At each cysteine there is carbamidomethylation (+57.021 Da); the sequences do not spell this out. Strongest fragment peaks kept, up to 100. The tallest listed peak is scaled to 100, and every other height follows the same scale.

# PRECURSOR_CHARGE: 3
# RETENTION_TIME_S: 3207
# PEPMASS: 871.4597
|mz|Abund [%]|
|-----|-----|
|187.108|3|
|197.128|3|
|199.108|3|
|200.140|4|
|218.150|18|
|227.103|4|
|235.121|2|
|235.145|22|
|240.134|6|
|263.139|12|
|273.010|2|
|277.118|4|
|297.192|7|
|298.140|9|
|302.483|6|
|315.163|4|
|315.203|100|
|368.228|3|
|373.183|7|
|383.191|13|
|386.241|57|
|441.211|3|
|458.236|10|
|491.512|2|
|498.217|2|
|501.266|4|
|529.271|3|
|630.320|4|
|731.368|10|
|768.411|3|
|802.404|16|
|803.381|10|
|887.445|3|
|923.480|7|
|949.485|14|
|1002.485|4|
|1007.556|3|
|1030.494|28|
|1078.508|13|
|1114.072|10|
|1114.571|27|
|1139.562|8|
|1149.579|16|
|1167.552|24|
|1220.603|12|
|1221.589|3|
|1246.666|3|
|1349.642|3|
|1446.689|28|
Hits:
  YVFEEFAARPRPAAPAAPVADAPAK (90%)
Calculated mass: 2611.3547 Da; Precursor error: +1.0 ppm; Precursor neutral mass: 2611.357 Da; Order not shown by the fragments: Y1-V2, F3-R11, P12-A14, P15-A16, A17-A20, A24-K25
Fragment ions: y3 = 315.203; y4 = 386.241; b21^2 iso1 = 1114.571; a2 = 235.145; y2 = 218.150; b22^2 = 1149.579; int(PVAD) = 383.191; b2 = 263.139; b21^2 = 1114.072; y3-H2O = 297.192; int(PAA) = 240.134; y5 = 501.266; int(FE) = 277.118; y2-H2O = 200.140; b11-NH3 = 1349.642; b16^2 = 887.445; y14 = 1246.666; y4-H2O = 368.228; y11 = 1007.556; int(PV) = 197.128
Looks chimeric with: SERPAFDLNHPEAAEFATTAPGER (3+), giving b3 = 373.183; y4 = 458.236; y5 = 529.271; y6 = 630.320; y7 = 731.368; y8 = 802.404; b9 = 1030.494; b10 = 1167.552; y14 = 1446.689

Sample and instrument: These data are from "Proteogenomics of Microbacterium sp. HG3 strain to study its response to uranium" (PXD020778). This one is from Microbacterium sp. Sample details: strain: HG3. Digestion: trypsin. The peptides were measured on Q Exactive HF.